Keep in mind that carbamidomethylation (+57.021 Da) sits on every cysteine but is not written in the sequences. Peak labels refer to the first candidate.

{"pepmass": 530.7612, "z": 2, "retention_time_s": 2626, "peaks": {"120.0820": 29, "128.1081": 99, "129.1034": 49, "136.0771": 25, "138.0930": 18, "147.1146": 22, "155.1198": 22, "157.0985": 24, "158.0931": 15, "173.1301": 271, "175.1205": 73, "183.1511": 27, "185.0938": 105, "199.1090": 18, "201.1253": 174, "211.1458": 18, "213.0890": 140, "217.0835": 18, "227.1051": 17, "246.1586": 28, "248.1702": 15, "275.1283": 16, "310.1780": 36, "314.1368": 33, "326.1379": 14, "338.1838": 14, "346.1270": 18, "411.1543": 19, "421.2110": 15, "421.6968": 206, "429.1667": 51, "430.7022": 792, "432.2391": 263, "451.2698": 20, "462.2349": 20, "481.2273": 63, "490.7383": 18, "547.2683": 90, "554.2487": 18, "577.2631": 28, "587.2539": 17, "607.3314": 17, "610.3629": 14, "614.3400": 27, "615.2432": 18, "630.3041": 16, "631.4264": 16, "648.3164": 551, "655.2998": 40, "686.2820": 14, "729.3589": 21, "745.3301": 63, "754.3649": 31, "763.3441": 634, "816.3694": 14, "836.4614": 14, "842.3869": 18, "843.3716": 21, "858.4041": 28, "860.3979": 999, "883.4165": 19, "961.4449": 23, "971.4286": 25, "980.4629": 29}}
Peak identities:
y1 +R 175.1205
y2 +A 246.1586
y3 +W 432.2391
y4 +D 547.2683
y5 +T 648.3164
y6 +D 763.3441
y7 +P 860.3979
y7++ 430.7022
y8 +T 961.4449
y8++ 481.2273
b2 +VT 201.1253
y1-NH3 158.0931
y5-H2O 630.3041
y6-H2O 745.3301
y7-H2O 842.3869
y7-NH3 843.3716
y7-H2O++ 421.6968
a2 173.1301
int PD-CO 185.0938
int TP 199.1090
int PD 213.0890
int DT 217.0835
int TPD 314.1368
int PDTD 429.1667
int PDTDW 615.2432
int PDTDWA 686.2820
Likeliest peptide: VTPDTDWAR (very high)
Modifications: none | Chemical formula: C46H69N13O16 | Calculated monoisotopic mass: 1059.4985 Da | Protein: ATP-citrate synthase (ACLY, P53396) | Protein positions: 34-42
Probably co-isolated: SDEDYLYR (2+, m/z 530.74): y2 338.1838, y3 451.2698, y4 614.3400, y5 729.3589, y6 858.4041

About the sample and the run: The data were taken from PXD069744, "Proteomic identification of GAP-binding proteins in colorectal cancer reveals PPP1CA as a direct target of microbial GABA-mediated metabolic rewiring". Derived from Homo sapiens. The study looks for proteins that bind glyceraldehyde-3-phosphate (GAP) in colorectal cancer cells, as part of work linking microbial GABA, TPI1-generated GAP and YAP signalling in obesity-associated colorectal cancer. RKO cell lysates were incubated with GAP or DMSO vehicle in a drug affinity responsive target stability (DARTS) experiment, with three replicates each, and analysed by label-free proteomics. Protease used: trypsin. Run on Orbitrap Fusion Lumos, fragmented with HCD.